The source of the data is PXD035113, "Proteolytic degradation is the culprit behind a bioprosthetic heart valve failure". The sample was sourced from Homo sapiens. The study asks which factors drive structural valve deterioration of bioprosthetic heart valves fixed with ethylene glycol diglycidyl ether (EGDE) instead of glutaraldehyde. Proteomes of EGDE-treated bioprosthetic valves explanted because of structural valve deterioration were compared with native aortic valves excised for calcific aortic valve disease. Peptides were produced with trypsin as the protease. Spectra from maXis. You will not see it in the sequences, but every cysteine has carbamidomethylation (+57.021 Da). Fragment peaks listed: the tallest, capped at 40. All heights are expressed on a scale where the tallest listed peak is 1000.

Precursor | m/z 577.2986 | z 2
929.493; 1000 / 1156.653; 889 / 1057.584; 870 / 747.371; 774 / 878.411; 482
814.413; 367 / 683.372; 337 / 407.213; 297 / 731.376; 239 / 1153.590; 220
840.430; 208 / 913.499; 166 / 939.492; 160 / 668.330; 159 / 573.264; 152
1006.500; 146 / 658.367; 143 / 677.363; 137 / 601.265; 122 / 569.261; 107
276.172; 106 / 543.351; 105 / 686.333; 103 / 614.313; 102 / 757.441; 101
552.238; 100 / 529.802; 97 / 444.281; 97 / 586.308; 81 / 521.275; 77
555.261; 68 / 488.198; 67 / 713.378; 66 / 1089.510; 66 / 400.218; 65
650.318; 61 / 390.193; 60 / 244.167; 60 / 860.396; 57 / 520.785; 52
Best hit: KFMERMSPK
Certainty: more likely than not, 80%
Fragment ions:
244.167  y2
276.172  b2
407.213  b3
1153.590  parent